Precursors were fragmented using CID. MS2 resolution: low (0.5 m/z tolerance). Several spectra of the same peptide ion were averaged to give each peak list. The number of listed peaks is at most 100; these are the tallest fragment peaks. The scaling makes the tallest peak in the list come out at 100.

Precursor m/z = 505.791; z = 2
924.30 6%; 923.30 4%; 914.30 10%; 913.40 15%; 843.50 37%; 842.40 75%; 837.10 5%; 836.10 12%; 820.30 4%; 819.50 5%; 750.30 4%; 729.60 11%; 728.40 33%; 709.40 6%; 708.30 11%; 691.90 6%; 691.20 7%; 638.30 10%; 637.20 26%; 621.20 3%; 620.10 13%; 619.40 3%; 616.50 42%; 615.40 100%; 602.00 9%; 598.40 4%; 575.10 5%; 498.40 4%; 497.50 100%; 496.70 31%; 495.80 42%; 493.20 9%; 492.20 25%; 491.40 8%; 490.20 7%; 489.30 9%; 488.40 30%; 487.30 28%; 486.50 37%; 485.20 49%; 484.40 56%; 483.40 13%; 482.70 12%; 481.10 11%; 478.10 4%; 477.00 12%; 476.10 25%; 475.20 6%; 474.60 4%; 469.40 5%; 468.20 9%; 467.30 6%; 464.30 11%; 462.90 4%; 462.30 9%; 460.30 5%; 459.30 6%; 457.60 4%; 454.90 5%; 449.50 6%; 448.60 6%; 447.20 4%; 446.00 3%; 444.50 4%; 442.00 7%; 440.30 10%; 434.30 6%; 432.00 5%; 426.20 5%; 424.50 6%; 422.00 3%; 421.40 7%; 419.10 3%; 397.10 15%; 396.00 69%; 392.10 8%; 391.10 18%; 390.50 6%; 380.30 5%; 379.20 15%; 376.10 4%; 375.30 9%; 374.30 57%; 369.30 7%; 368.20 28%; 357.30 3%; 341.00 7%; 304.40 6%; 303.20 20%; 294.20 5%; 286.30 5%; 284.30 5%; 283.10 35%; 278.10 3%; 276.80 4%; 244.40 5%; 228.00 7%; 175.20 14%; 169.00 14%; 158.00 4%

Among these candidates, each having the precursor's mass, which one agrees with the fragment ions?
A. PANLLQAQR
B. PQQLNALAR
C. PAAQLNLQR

A = PANLLQAQR. For the b and y ions, the match counts are 15 for A, 5 for B and 11 for C.

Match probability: 99%
Fragment assignments: b2 at 169.00, y1 at 175.20, b3 at 283.10, y2 at 303.20, y3 at 374.30, y3 13C at 375.30, b4-NH3 at 379.20, b4-NH3 13C at 380.30, b4 at 396.00, b4 13C at 397.10, b5-NH3 at 492.20, b5-NH3 13C at 493.20, y5 at 615.40, y5 13C at 616.50, b6-H2O at 619.40, b6 at 637.20, b6 13C at 638.30, b7 at 708.30, b7 13C at 709.40, y6 at 728.40, y6 13C at 729.60, y7 at 842.40, y7 13C at 843.50, y8 at 913.40, y8 13C at 914.30